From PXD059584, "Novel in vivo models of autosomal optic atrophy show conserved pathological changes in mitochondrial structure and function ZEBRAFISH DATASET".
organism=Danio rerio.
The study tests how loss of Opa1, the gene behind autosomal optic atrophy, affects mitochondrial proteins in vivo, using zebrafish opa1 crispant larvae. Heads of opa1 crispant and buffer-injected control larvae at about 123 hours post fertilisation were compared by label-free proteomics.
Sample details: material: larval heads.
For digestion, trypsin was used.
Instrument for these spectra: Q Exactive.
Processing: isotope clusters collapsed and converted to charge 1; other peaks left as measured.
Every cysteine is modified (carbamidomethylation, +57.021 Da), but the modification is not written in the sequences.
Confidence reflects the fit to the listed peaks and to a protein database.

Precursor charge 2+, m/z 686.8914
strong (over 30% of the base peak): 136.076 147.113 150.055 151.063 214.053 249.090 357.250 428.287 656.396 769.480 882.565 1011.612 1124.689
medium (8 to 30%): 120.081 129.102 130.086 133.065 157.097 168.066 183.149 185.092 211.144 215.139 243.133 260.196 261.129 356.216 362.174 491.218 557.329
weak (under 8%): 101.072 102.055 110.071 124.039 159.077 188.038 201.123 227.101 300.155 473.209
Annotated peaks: 147.113 [y1 +K], 260.196 [y2 +I], 357.250 [y3 +P], 428.287 [y4 +A], 557.329 [y5 +E], 656.396 [y6 +V], 769.480 [y7 +I], 882.565 [y8 +L], 1011.612 [y9 +E], 1124.689 [y10 +L], 249.090 [b2 +TM[Oxidation]], 362.174 [b3 +L], 491.218 [b4 +E], 129.102 [y1-H2O], 130.086 [y1-NH3], 185.092 [b2-CH4SO], 473.209 [b4-H2O], 183.149 [int. PI-CO], 211.144 [int. PI], 215.139 [int. LE-CO], 243.133 [int. LE], 261.129 [int. M[Oxidation]L], 300.155 [int. VEA], 356.216 [int. LEL], 102.055 [immonium E]
Matches: {"TM[Oxidation]LELIVEAPIK": 0.99}
PTMs: oxidation on M2; Formula: C62H109N13O19S; Theoretical neutral mass: 1371.7683 Da; Matched intensity: 71%; Bonds covered: 10 of 11; From protein: Heterogeneous nuclear ribonucleoprotein K (hnrnpk, F1QWB4); Position in protein: 184-195; Taxon: Danio rerio; Precursor neutral mass: 1371.768 Da